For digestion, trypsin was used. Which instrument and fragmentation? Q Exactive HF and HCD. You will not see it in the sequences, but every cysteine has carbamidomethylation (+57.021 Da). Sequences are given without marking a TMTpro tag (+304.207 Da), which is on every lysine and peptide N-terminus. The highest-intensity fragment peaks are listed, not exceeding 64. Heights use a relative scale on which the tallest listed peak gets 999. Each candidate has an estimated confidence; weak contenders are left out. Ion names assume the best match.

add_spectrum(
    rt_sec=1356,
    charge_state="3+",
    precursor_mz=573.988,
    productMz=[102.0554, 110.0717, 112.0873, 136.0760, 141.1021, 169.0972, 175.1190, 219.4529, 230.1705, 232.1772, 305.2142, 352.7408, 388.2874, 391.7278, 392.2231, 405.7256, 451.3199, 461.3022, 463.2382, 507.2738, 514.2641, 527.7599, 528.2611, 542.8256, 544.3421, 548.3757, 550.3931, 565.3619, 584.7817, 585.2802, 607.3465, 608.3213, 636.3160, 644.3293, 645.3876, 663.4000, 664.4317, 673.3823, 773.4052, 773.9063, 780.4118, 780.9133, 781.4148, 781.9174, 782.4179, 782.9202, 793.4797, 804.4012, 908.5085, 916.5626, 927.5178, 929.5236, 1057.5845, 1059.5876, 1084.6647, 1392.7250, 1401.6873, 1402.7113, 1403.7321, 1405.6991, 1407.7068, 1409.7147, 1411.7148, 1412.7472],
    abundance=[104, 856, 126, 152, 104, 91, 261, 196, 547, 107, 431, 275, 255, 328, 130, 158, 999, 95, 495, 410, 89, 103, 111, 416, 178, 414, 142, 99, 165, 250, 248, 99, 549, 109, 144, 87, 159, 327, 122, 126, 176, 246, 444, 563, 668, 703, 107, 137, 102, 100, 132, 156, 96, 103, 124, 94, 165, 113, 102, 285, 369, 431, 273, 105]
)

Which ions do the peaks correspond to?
[(451.3199, "y1"), (548.3757, "y2"), (352.7408, "y3^2"), (916.5626, "y5"), (542.8256, "y7^2"), (607.3465, "y8^2"), (507.2738, "b2"), (636.3160, "b3"), (804.4012, "b5"), (608.3213, "a3"), (102.0554, "immonium E"), (112.0873, "immonium R-NH3"), (305.2142, "whole tag")]

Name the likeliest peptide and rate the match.
1) SDEPAPDRPK	99%